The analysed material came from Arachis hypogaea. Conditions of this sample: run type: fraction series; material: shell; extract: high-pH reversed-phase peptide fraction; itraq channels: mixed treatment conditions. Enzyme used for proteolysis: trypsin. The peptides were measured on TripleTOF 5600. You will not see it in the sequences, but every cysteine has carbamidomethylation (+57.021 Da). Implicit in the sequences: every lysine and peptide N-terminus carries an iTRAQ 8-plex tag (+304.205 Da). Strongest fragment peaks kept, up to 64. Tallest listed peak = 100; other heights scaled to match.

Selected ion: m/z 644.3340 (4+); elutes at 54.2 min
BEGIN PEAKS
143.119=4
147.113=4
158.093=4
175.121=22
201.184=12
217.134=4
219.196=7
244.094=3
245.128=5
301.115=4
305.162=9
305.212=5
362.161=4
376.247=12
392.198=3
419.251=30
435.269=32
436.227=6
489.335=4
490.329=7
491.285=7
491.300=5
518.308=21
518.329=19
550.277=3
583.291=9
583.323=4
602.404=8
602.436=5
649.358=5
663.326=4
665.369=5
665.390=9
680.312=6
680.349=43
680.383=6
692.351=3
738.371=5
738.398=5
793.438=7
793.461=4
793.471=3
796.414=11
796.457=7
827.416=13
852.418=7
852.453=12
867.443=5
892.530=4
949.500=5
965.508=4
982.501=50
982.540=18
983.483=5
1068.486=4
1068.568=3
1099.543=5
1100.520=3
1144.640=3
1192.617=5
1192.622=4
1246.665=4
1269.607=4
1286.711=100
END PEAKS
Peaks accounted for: y_1 +R = 175.121, y_3 +FN = 436.227, y_4 +F = 583.291, y_5 +P = 680.349, y_6 +F = 827.416, y_9 +GSQ = 1099.543, y_9++ = 550.277, b_1 +N = 419.251, b_2 +V = 518.329, b_3 +F = 665.390, b_4 +Q = 793.461, b_5 +V = 892.530, b_8 +DQG = 1192.622, y_1-NH3 = 158.093, y_5-NH3 = 663.326, a_2 = 490.329, internal DQG = 301.115, internal FPF = 392.198, intact tag = 305.212
Candidate: NVFQVDQGLGIGSQFPFFNR
Confidence in the match: 99%
Next best: nothing close
Mods: only the fixed ones; Theoretical neutral mass: 2573.3334 Da; Intensity explained: 31%; Bonds covered: 12 of 19; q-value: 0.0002